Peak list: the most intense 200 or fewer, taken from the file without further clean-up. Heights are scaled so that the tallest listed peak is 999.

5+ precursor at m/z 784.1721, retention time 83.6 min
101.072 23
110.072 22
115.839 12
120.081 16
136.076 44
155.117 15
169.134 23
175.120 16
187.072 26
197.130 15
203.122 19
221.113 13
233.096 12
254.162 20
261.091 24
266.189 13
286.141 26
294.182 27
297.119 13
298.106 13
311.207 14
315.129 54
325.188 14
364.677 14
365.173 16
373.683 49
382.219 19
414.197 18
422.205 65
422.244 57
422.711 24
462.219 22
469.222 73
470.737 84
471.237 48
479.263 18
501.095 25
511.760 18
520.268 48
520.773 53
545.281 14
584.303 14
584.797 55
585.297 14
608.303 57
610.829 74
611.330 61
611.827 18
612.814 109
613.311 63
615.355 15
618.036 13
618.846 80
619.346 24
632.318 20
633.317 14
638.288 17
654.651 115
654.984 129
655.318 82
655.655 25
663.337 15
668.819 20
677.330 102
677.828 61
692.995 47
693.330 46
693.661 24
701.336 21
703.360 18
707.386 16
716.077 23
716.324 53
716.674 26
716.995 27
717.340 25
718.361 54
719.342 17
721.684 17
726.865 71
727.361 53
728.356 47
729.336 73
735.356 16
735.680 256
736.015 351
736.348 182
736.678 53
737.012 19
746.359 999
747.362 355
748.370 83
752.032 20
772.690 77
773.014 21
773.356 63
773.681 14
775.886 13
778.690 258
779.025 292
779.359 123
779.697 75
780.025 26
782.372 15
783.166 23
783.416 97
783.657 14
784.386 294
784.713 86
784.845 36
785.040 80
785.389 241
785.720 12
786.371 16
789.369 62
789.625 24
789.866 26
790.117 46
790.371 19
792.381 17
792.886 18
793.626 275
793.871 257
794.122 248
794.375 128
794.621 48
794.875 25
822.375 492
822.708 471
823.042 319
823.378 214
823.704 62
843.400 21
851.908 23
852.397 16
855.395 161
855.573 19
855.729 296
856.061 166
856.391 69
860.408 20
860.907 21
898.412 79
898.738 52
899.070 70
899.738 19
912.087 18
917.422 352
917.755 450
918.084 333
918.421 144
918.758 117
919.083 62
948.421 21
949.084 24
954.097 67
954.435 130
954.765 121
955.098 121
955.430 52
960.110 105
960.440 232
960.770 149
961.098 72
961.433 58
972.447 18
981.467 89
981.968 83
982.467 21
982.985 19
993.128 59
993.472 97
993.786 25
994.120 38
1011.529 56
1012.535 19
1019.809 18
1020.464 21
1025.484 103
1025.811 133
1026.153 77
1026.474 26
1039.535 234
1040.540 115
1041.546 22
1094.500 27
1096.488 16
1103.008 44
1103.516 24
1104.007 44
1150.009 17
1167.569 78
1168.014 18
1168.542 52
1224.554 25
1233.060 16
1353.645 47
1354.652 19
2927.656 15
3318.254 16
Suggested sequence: RPQYSNPPVQGEVMEGADNQGAGEQGRPVRQN(deam)MYR [50%]; else RPQYSNPPVQGEVMEGADNQGAGEQGRPVRQ(deam)NMYR [25%]; else RPQYSNPPVQGEVMEGADNQGAGEQ(deam)GRPVRQNMYR [20%]
Positional isomers that this scan does not fully resolve.
From protein: Y-box-binding protein 1 (YBX1, P67809)
Residues: 205-239
Organism: Homo sapiens
Measured neutral mass: 3915.824 Da
Identified fragments for the leading candidate: y1 (175.12); y3 (469.22); y9(2+) (610.83); y11(2+) (703.36); y15(2+) (860.41); y17(2+) (981.47); y17(3+) (654.65); y18(3+) (693.00); y19(3+) (716.67); y20(2+) (1103.01); y20(3+) (735.68); y21(3+) (778.69); y22(2+) (1233.06); y22(3+) (822.38); y23(3+) (855.40); y24(3+) (898.41); y25(3+) (917.42); y26(3+) (960.11); y27(3+) (993.13); y28(3+) (1025.48); b2 (254.16); b3 (382.22); b4 (545.28); b5 (632.32); b6 (746.36); b6(2+) (373.68); b7 (843.40); b7(2+) (422.21); b8(2+) (470.74); b9 (1039.54); b9(2+) (520.27); b10(2+) (584.30); b11(2+) (612.81); b12 (1353.65); b12(2+) (677.33); b13(2+) (726.87); b14(2+) (792.38); y15-NH3(2+) (851.91); y20-NH3(2+) (1094.50); y22-NH3(2+) (1224.55); b6-NH3 (729.34); b6-H2O(2+) (364.68); b6-NH3(2+) (365.17); b8-NH3(2+) (462.22); b9-NH3(2+) (511.76); b12-NH3(2+) (668.82); b13-NH3(2+) (718.36); b19-H2O(2+) (1026.47); PV-CO internal (169.13); GE internal (187.07); PV internal (197.13); ME-CO internal (233.10); ME internal (261.09); GEV internal (286.14); PPV internal (294.18); QGE-H2O internal (297.12); QGE internal (315.13); PVQ internal (325.19); VQGE internal (414.20); PPVQ internal (422.24); PPVQG internal (479.26); PPVQGE internal (608.30); PVRQN(deam)M internal (727.36); imm(Q) (101.07); imm(Y) (136.08); b7(2+)+i (422.71); b8(2+)+i (471.24); b9(2+)+i (520.77); y9(2+)+i (611.33); y9(2+)+2i (611.83); b11(2+)+i (613.31); b5+i (633.32); y17(3+)+i (654.98); y17(3+)+2i (655.32); y17(3+)+3i (655.66); b12(2+)+i (677.83); y18(3+)+i (693.33); y18(3+)+2i (693.66); y20(3+)+i (736.02); y20(3+)+2i (736.35); y20(3+)+3i (736.68); b6+i (747.36); b6+2i (748.37); y21(3+)+i (779.03); y21(3+)+2i (779.36); y21(3+)+3i (779.70); b14(2+)+i (792.89); y22(3+)+i (822.71); y22(3+)+2i (823.04); y22(3+)+3i (823.38); y23(3+)+i (855.73); y23(3+)+2i (856.06); y23(3+)+3i (856.39); y15(2+)+i (860.91); y25(3+)+i (917.76); y25(3+)+2i (918.08); y25(3+)+3i (918.42); y26(3+)+i (960.44); y26(3+)+2i (960.77); y26(3+)+3i (961.10); y17(2+)+i (981.97); y17(2+)+2i (982.47); y28(3+)+i (1025.81); y28(3+)+2i (1026.15); b9+i (1040.54); b9+2i (1041.55); y20(2+)+i (1103.52); b12+i (1354.65)

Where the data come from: Origin (species): Homo sapiens. Recorded for this sample: material: cultured cells; method: SILAC triplex (light, medium, heavy), Q Exactive HCD DDA; mixed cell types: embryonic stem cells, embryonic stem cell-derived MSC, bone marrow-derived MSC; extract: nuclear protein fraction; fraction: 3. Digest: trypsin. Frag. method: HCD.